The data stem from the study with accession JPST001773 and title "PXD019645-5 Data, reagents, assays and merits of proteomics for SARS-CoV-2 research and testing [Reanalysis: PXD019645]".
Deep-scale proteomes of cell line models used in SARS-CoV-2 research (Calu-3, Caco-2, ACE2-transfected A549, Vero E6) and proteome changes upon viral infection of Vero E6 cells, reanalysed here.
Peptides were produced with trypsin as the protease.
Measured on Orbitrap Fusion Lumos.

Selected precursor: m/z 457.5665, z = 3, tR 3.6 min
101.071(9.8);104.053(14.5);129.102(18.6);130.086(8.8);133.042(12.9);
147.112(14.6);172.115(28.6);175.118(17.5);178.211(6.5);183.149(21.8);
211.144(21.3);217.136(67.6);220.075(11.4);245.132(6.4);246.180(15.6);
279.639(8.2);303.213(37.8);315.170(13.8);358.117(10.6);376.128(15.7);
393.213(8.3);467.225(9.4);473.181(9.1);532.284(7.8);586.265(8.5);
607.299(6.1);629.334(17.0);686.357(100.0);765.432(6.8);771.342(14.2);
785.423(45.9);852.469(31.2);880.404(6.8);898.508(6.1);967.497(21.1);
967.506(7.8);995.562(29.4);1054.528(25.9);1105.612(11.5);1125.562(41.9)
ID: C[+57.0215]SQPLVGPNDKR
Est. probability: 0.99
Alternatives: n/a
PTMs: carbamidomethylation on C1
Elemental formula: C56H95N19O19S
Precursor error: +0.3 ppm
Neutral mass: 1369.678 Da
Fragment matches: y1 175.118, y2 303.213, y4 532.284, y5 629.334, y5^2+ 315.170, y6 686.357, y7 785.423, y7^2+ 393.213, y8 898.508, y9 995.562, b3 376.128, b4 473.181, b5 586.265, y10-H2O 1105.612, b3-H2O 358.117, a1 133.042, a2 220.075, internal PL-CO 183.149, internal PL 211.144, immonium Q 101.071